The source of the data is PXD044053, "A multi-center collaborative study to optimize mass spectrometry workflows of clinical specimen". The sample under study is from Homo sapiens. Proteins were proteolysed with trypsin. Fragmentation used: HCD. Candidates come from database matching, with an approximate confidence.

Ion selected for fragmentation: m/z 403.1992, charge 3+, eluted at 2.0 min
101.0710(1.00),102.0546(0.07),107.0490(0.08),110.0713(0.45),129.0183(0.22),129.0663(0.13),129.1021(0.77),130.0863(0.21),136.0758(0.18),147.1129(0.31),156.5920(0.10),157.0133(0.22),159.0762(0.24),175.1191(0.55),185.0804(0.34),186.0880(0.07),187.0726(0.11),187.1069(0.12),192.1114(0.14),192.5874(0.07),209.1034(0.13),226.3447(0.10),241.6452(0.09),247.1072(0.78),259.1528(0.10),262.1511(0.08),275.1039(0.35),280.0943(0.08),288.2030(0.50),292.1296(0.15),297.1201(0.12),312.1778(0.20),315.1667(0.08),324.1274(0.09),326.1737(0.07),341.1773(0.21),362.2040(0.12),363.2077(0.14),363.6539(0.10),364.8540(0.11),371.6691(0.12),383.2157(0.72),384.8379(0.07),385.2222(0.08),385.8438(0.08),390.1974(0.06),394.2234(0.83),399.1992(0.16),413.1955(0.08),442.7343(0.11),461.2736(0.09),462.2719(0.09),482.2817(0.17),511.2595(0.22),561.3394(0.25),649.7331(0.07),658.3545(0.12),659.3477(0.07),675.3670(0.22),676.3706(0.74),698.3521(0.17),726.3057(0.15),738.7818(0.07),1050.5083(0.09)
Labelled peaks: b4-NH3^2 at 247.1072, y3 at 383.2157, y1 at 175.1191, H immonium at 110.0713, a2 at 159.0762, y8^2 at 511.2595, y8^3 at 341.1773, y2 at 312.1778, y4 at 482.2817, y6 at 698.3521, b6 at 726.3057, y3^2 at 192.1114, y9^3 at 364.8540, b2 at 187.0726, y7^2 at 442.7343, y2^2 at 156.5920, b6^2 at 363.6539, y4^2 at 241.6452, b3 at 324.1274, b7^2 at 413.1955, E immonium at 102.0546
Likeliest peptide: DAHK(+58.01)SEVAHR
Posterior probability: 75%
Alternative assignments: none close
Precursor neutral mass: 1206.576 Da